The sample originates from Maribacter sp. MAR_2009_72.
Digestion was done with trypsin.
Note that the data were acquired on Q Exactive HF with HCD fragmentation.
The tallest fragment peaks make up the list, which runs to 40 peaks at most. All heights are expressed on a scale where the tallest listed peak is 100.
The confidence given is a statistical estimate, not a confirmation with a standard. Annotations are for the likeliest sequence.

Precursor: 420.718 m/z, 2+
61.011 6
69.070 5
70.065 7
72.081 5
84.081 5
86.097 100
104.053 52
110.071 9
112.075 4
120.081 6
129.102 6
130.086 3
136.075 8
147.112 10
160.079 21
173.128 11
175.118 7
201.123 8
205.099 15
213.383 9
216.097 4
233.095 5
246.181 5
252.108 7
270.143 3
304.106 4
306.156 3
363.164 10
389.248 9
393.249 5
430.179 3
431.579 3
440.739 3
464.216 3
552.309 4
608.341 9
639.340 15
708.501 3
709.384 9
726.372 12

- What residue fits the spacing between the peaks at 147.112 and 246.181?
  They sit 99.069 apart, and that matches valine (V) (residue mass 99.068).

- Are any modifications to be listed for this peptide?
  No, none.

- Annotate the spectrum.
  147.112 y1; 246.181 y2; 393.249 y3; 608.341 y5; 709.384 y6; 233.095 b2; 129.102 y1-H2O; 130.086 y1-NH3; 430.179 b4-H2O; 205.099 a2; 363.164 int TNF; 464.216 int TTNF; 72.081 imm(V); 84.081 imm(K-NH3); 104.053 imm(M); 120.081 imm(F)

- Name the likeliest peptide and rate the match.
  MTTNFVK (high)

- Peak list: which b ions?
  b2.

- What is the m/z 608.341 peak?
  Assignment for m/z 608.341: y5, i.e. the last 5 residues (TNFVK), charge 1+.

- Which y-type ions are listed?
  y1, y2, y3, y5 and y6.

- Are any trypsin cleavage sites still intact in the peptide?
  Missed cleavages: none.